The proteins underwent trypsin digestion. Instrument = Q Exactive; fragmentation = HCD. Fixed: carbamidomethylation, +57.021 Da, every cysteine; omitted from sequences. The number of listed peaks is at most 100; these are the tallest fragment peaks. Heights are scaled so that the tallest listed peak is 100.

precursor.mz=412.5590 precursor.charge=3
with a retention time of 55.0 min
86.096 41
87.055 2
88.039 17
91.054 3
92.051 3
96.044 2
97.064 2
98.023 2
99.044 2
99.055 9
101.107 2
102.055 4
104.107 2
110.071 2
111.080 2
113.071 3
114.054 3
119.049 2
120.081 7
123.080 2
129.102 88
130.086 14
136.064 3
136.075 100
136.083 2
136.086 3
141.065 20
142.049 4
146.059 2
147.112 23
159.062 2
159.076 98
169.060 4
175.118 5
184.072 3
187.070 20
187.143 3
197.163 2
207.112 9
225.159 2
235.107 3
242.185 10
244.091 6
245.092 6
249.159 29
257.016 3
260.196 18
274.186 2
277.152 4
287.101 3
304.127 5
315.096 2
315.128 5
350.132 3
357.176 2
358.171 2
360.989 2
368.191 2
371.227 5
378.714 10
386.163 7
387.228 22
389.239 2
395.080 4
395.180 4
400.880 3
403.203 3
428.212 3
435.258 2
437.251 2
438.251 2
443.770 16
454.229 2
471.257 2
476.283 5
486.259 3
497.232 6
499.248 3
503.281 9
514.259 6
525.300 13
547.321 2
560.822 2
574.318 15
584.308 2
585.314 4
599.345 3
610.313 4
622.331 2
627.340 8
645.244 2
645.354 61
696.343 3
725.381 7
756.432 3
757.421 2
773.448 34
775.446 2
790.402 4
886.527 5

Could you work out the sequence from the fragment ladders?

Precursor (3+) at m/z 412.5590: neutral mass 1234.655 Da.

y series, C-terminal residue first, counted from water plus a proton (19.018):
y1 147.112: +128.094 = K
y2 260.196: +113.084 = L/I
y3 389.239: +129.043 = E
y4 503.281: +114.042 = N
y5 574.318: +71.037 = A
y6 645.354: +71.036 = A
y7 773.448: +128.094 = K
y8 886.527: +113.079 = L/I
From the last y ion up to MH+: 349.14 = possibly W + Y (order not shown)

b ladder (N-terminus first), start = proton (1.007):
b? 187.070: +186.063 = possibly W, or A + D, or E + G (order not shown)
b? 350.132: +163.062 = Y

The steps fix <gap 186.063>YLKAANELK, where a mass stands for residues that they leave open. Leu and Ile weigh the same, so both are written L.

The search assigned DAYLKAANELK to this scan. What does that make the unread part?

The gap of 186.063 is DA, calculated 186.064.
Its calculated mass is 1234.656 Da, and the precursor gives 1234.655.

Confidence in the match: 99%
Fragment ions: 86.096 = Imm-L/I, 87.055 = Imm-N, 88.039 = a1, 101.107 = Imm-K, 102.055 = Imm-E, 129.102 = y1-H2O, 130.086 = y1-NH3, 136.075 = Imm-Y, 147.112 = y1, 159.076 = a2, 169.060 = b2-H2O, 187.070 = b2, 207.112 = internal AY-CO, 235.107 = internal AY, 242.185 = y2-H2O, 244.091 = internal NE, 249.159 = internal YL-CO, 260.196 = y2, 277.152 = internal YL, 315.128 = internal ANE, 350.132 = b3, 357.176 = internal NEL, 371.227 = y3-H2O, 378.714 = y7-NH3(2+), 386.163 = internal AANE, 387.228 = y7(2+), 389.239 = y3, 428.212 = internal ANEL, 435.258 = y8-NH3(2+), 443.770 = y8(2+), 476.283 = internal AYLK, 503.281 = y4, 525.300 = y9(2+), 560.822 = y10(2+), 574.318 = y5, 627.340 = y6-H2O, 645.354 = y6, 773.448 = y7, 886.527 = y8